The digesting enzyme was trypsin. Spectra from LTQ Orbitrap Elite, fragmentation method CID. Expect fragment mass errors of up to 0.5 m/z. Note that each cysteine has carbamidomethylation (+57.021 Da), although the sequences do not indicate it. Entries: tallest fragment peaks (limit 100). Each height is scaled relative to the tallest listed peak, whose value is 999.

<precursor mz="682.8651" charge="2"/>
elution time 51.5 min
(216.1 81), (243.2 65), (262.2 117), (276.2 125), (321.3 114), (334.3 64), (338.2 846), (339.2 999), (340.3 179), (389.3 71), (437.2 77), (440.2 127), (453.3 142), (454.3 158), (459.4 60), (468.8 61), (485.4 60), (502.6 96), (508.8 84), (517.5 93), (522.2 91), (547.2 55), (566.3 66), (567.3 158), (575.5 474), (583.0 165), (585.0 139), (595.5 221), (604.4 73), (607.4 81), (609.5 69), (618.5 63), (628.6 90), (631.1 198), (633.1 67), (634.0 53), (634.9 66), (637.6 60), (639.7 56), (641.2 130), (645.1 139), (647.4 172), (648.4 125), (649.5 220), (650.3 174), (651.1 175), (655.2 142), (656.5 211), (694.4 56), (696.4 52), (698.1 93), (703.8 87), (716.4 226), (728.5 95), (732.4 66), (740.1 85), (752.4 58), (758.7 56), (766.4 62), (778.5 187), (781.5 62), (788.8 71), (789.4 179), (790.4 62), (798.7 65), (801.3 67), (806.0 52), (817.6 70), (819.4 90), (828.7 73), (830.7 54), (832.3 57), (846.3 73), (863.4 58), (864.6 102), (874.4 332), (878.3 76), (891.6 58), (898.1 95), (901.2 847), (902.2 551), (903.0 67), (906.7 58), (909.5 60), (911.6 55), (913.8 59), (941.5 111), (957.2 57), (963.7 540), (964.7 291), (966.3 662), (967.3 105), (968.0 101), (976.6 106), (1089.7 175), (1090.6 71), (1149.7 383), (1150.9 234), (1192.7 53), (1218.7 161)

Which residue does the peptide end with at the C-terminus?
Lysine [K].

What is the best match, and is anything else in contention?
{"SQWGKEFLIEK": "99%"}

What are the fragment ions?
ion	m/z
b2	216.1
y2	276.2
y3	389.3
b4	459.4
y4-NH3	485.4
y9(2+)	575.5
y5	649.5
b6	716.4
y6	778.5
b7	863.4
y7	906.7
y8	963.7
y8 isotope	964.7
b8	976.6
b9	1089.7
b9 isotope	1090.6
y9	1149.7
y9 isotope	1150.9
b10	1218.7

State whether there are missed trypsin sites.
The number of missed sites is 1: after K5.

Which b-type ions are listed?
b2, b4, b6, b7, b8, b9 and b10.